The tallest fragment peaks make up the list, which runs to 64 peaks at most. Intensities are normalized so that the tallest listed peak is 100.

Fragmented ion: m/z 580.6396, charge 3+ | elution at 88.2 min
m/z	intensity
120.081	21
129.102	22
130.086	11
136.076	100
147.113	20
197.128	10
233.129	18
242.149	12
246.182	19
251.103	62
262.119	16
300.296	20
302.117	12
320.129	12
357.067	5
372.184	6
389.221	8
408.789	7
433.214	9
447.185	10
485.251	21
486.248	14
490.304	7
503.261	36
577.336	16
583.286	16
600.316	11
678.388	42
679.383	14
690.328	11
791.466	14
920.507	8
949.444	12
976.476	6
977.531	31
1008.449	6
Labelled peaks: 136.076 immonium Y | 678.388 y6 | 503.261 b4 | 977.531 y9 | 129.102 y1-H2O | 120.081 immonium F | 485.251 b4-H2O | 147.113 y1 | 246.182 y2 | 262.119 internal FN | 577.336 y5 | 583.286 b5-NH3 | 791.466 y7 | 242.149 b2 | 320.129 internal TSM | 302.117 internal TSM-H2O | 949.444 b8 | 600.316 b5 | 130.086 y1-NH3 | 447.185 internal PYGE | 433.214 internal ITSM | 920.507 y8 | 389.221 b3 | 490.304 y4
Interpretation: QLFNPYGEITSMIVK
Match confidence: confident
Modifications: none
Error: +0.3 ppm
Explained intensity: 73%
Protein match: Polyadenylate-binding protein (PF3D7_1224300, Q8I5H4)
Position in protein: 211-225
Taxon: Plasmodium falciparum

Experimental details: Origin (species): Plasmodium falciparum 3D7. Sample details: strain: 3D7. Proteolysis: trypsin. Setup: Q Exactive HF-X, HCD.